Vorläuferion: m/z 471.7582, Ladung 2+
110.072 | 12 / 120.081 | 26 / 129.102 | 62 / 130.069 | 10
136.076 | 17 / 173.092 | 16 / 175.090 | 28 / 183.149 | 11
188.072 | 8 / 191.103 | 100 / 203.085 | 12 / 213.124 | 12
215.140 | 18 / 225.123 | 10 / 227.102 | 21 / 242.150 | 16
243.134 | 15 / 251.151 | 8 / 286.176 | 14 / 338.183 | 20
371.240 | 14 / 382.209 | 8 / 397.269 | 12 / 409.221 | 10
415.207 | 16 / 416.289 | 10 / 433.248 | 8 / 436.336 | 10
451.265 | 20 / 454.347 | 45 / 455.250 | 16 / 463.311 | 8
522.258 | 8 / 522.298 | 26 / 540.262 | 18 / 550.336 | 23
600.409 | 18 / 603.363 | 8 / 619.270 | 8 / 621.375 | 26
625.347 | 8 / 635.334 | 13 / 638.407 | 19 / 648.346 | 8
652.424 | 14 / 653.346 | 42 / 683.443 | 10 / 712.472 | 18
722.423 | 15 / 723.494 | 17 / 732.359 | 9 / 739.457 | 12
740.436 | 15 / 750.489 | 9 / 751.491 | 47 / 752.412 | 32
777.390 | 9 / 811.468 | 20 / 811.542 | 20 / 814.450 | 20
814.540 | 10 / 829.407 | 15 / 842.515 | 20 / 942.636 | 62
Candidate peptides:
* MATVHLVTA (99%)
Modified residues: none
Molecular formula: C41H71N11O12S
Error: +1.5 ppm
Explained intensity: 36%
Protein match: Cap-specific mRNA (nucleoside-2'-O-)-methyltransferase 2 (CMTR2, Q8IYT2)
Measured neutral mass: 941.502 Da
Stretches of unproven order: T3-H5, T8-A9
Identified fragments: 191.10 = y2 | 653.35 = b6 | 752.41 = b7 | 175.09 = a2 | 522.30 = y5-H2O | 621.38 = y6-H2O | 338.18 = int(TVH) | 451.27 = int(TVHL) | 811.47 = y8 | 540.26 = b5 | 173.09 = y2-H2O | 722.42 = y7-H2O | 740.44 = y7 | 635.33 = b6-H2O | 110.07 = imm. H | 203.09 = b2 | 409.22 = int(ATVH) | 625.35 = a6
Probably co-isolated: KTIAIGKVL, charge 2, m/z 471.82; its peaks: 416.29 = y4 | 600.41 = y6 | 712.47 = b7 | 811.54 = b8 | 814.54 = y8

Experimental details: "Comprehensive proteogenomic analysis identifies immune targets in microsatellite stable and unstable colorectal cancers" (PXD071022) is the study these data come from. The sample material stems from Homo sapiens. Sample conditions: material: primary tumor tissue (colon); clinical group: colorectal adenocarcinoma; extract: HLA class I peptides (W6/32 immunoprecipitation). Measurement was carried out with no protease digestion. Acquisition instrument: Orbitrap Ascend.